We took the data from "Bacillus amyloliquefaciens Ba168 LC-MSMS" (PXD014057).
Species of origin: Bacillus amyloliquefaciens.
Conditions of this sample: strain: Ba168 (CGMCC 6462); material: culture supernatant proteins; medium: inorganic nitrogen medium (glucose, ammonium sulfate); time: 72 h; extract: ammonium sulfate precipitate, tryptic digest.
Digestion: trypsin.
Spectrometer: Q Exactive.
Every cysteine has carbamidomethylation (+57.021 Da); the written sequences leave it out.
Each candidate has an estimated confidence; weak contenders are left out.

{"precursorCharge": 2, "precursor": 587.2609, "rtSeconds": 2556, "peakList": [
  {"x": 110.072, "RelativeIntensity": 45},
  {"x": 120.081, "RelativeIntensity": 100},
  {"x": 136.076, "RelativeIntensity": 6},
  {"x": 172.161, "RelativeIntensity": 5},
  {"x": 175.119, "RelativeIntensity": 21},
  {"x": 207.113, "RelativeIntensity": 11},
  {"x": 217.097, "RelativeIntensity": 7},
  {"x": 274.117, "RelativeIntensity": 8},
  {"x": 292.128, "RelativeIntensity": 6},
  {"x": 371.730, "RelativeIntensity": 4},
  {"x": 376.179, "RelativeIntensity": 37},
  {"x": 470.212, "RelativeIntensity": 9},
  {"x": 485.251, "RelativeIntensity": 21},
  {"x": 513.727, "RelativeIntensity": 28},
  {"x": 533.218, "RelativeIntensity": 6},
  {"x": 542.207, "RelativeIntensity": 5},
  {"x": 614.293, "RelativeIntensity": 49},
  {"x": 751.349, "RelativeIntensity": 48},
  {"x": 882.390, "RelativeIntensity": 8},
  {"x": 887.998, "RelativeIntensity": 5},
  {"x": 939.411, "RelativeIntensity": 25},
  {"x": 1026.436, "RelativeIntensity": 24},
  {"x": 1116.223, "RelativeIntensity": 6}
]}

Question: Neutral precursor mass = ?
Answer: The value is 1172.507 Da, the product of (m/z − 1.00728) and 2.

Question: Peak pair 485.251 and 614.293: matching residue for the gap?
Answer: The match is glutamate (E): gap 129.042, residue mass 129.043.

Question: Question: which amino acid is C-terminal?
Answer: Arginine (R)

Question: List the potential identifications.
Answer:
1. FSGMHEFYR (prob. 99%)

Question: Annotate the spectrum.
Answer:
m/z 175.119: y1
m/z 485.251: y3
m/z 614.293: y4
m/z 751.349: y5
m/z 376.179: y5^2+
m/z 882.390: y6
m/z 939.411: y7
m/z 470.212: y7^2+
m/z 1026.436: y8
m/z 513.727: y8^2+
m/z 292.128: b3
m/z 217.097: b2-H2O
m/z 274.117: b3-H2O
m/z 207.113: a2
m/z 110.072: imm. H
m/z 120.081: imm. F
m/z 136.076: imm. Y